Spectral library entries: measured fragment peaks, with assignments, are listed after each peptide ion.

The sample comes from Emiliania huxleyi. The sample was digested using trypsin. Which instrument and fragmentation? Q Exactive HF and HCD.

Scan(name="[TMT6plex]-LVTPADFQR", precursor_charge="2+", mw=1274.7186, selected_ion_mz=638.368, msms=[(230.17, 1000, "tag ion"), (450.25, 522, "y3"), (343.25, 474, "b1"), (175.12, 409, "y1"), (442.32, 341, "b2"), (120.08, 306, "Imm-F"), (315.26, 272, "a1"), (543.37, 198, "b3"), (284.12, 167, "int. PAD"), (826.49, 146, "b6"), (276.13, 92, "int. FQ"), (414.33, 86, "a2"), (188.16, 83), (158.09, 72, "y1-NH3"), (499.34, 72), (251.10, 69), (378.19, 63), (116.07, 61), (186.15, 58), (229.17, 57), (525.36, 56, "b3-H2O"), (286.15, 56, "y2-NH3"), (933.48, 54, "y8"), (416.19, 54), (165.10, 51), (376.28, 51), (176.16, 49), (173.15, 49), (433.22, 46, "y3-NH3"), (415.21, 46), (235.11, 44), (377.69, 43), (276.17, 41), (110.07, 39), (112.09, 39, "Imm-R-NH3"), (259.11, 38), (515.38, 38, "a3"), (268.14, 37), (733.36, 35, "y6"), (1118.60, 35), (115.09, 35), (169.10, 34, "int. PA"), (1121.61, 34), (226.12, 31), (834.41, 31, "y7"), (101.07, 30, "Imm-Q"), (269.12, 29), (136.08, 29), (303.18, 29, "y2"), (342.25, 28), (248.18, 27), (141.10, 27, "int. PA-CO"), (157.11, 27, "y1-H2O"), (306.18, 26), (403.20, 25), (301.24, 24), (711.46, 24, "b5"), (1046.56, 24), (565.27, 24, "y4"), (548.25, 23, "y4-NH3"), (342.27, 23), (398.18, 23), (462.74, 23), (559.25, 22, "int. PADFQ")])
Estimated confidence: very strong

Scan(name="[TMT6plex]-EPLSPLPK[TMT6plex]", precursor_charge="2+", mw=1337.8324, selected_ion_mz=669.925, msms=[(230.17, 1000, "tag ion"), (473.33, 604, "y2"), (359.21, 375, "b1"), (331.22, 291, "a1"), (376.28, 224, "y1"), (120.08, 173), (680.35, 97), (183.15, 87), (173.15, 85), (188.16, 84), (683.47, 83, "y4"), (248.18, 81), (544.33, 79), (136.08, 74), (615.37, 69), (186.15, 68), (176.16, 64), (175.12, 64), (298.18, 63, "int. PLS"), (317.20, 62), (343.25, 60), (980.63, 54, "y7"), (153.07, 52), (656.38, 52, "b4"), (211.14, 51), (569.35, 49, "b3"), (229.17, 44), (265.12, 40), (301.21, 40), (456.27, 39, "b2"), (541.35, 35, "a3"), (457.30, 35), (329.24, 35), (551.30, 35), (154.05, 34), (273.21, 34), (315.26, 32), (570.38, 31), (770.50, 30, "y5"), (319.21, 27), (301.24, 26), (175.16, 26), (280.17, 26, "int. PLS-H2O"), (447.31, 25), (316.20, 25), (181.06, 25), (472.33, 24), (318.21, 24), (110.07, 23), (185.09, 22), (638.37, 22, "b4-H2O"), (235.07, 22), (480.27, 22), (587.37, 22), (125.07, 21), (430.29, 21), (199.07, 21), (158.09, 20), (159.09, 19), (169.13, 19), (171.08, 19), (136.04, 18), (762.44, 18), (386.26, 18)])
Estimated confidence: very strong

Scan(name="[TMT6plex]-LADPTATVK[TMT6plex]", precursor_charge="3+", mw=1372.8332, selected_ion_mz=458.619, msms=[(230.17, 1000, "tag ion"), (529.32, 699, "b3"), (376.28, 688, "y1"), (248.18, 330), (345.20, 240), (359.21, 233), (475.34, 173, "y2"), (343.25, 162, "b1"), (414.29, 148, "b2"), (175.12, 121), (173.13, 112), (430.29, 88), (576.39, 88, "y3"), (110.07, 77), (315.26, 75, "a1"), (120.08, 68), (331.22, 67), (341.21, 60), (188.16, 58), (173.15, 58), (181.10, 55), (263.14, 54), (709.41, 54, "b5-H2O"), (176.16, 52), (273.21, 49), (136.08, 49), (171.11, 48), (186.15, 46), (173.08, 44), (158.09, 43), (629.42, 43, "y4-H2O"), (377.24, 40), (183.11, 39), (229.17, 38), (376.73, 37), (431.32, 35), (344.21, 34), (329.24, 33), (386.30, 32, "a2"), (647.43, 31, "y4"), (626.37, 31, "b4"), (247.20, 31), (153.10, 28), (355.21, 28), (332.21, 27), (359.25, 26, "y1-NH3"), (375.27, 26), (444.29, 25), (155.08, 25), (331.25, 24), (584.32, 24), (528.32, 23), (317.20, 22), (173.09, 22), (349.24, 22), (464.27, 22), (145.10, 22), (301.21, 22), (232.14, 22), (587.32, 21), (358.23, 20), (301.24, 20), (633.36, 20), (586.37, 20)])
Estimated confidence: very strong